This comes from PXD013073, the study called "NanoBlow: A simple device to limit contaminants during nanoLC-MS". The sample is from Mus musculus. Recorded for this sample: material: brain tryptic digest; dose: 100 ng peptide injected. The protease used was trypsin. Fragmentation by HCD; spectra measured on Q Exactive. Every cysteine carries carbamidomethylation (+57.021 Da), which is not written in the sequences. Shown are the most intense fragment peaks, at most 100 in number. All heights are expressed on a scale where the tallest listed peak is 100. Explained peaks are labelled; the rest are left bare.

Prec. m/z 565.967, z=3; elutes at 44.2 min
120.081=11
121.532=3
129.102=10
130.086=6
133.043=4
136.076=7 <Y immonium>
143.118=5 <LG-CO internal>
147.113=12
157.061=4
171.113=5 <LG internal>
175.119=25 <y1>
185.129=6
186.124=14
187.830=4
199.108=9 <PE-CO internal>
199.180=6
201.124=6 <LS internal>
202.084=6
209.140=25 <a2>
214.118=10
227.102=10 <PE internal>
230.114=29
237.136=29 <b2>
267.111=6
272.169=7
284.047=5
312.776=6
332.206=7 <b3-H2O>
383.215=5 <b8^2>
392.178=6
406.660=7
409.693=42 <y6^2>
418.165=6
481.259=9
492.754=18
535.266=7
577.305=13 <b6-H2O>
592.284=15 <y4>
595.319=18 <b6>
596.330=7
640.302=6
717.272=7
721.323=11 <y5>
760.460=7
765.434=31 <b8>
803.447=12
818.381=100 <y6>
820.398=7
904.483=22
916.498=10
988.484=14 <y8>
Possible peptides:
1. HVLSGTLGIPEH[+15.9949]TYR, moderate